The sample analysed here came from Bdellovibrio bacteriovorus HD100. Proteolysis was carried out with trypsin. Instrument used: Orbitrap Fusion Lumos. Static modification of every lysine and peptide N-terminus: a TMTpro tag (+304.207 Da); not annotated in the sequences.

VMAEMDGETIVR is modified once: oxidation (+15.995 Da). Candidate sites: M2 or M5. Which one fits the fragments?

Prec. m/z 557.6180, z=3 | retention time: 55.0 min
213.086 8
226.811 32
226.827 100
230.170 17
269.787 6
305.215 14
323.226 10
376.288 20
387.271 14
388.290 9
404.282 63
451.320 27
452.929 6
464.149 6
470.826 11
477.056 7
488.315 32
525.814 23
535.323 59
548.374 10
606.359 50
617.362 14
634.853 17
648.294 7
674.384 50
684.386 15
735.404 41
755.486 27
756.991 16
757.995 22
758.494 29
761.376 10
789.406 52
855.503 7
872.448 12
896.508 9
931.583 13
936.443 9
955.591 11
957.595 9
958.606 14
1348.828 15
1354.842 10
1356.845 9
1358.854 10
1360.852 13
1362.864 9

The site is M5, that is, VMAEM(+15.99)DGETIVR. With the modification on M5 there is a fit to b2 at 535.323, b3 at 606.359 and b4 at 735.404; with it on M2 there is not.

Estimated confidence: very strong, 99%
Peak labels: tag ion (305.22), a1 (376.29), y3 (387.27), b1 (404.28), y4 (488.32), b2 (535.32), b3 (606.36), y5 (617.36), y6 (674.38), b4 (735.40), y7 (789.41), y8-64 (872.45), y8 (936.44)